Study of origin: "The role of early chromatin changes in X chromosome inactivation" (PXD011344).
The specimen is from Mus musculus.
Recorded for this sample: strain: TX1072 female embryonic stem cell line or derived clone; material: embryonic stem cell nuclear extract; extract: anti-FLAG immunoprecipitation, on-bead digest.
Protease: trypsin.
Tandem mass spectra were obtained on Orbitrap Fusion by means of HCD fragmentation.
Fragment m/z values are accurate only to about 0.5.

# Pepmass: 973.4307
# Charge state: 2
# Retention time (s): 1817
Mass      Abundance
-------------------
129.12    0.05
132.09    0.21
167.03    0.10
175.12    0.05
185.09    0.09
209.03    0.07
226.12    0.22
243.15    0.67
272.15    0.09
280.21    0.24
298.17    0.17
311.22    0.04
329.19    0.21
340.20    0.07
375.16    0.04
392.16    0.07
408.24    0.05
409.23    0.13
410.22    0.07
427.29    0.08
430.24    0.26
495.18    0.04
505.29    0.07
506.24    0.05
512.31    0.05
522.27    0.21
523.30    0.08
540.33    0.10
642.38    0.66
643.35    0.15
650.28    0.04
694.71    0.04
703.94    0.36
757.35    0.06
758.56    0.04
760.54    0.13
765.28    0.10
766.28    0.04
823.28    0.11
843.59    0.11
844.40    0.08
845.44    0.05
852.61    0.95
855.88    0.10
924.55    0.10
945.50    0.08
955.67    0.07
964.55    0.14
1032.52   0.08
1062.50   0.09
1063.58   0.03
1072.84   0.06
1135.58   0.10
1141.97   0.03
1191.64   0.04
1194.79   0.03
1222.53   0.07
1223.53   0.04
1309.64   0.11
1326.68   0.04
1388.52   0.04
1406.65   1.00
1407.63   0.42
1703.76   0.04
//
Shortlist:
1. NQPSLPSSCSTSDPDTPGR (99%)
PTMs: none
Chemical formula: C77H124N24O33S
Monoisotopic mass: 1944.8483 Da
Explained intensity: 74%
Backbone bonds with an ion: 15 of 18
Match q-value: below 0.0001
Protein: Shroom3 protein (Shroom3, B7ZNA0)
Location: 1316-1334
Observed mass: 1944.847 Da
Order not fixed by the main ion series: N1-Q2, P14-D15, P17-G18
Annotation: y1 +R (175.12); y3 +PG (329.19); y4 +T (430.24); y6 +PD (642.38); y7 +D (757.35); y8 +S (844.40); y9 +T (945.50); y10 +S (1032.52); y11 +C (1135.58); y12 +S (1222.53); y13 +S (1309.64); y14 +P (1406.65); y14++ (703.94); y15++ +L (760.54); y17 +PS (1703.76); y17++ (852.61); b2 +NQ (243.15); b3 +P (340.20); b4 +S (427.29); b5 +L (540.33); y3-H2O (311.22); y14-H2O (1388.52); y17-H2O++ (843.59); b2-NH3 (226.12); b4-H2O (409.23); b5-H2O (522.27); a5 (512.31); precursor-H2O++ (964.55); y6 13C (643.35); y8 13C (845.44); y12 13C (1223.53); y14 13C (1407.63)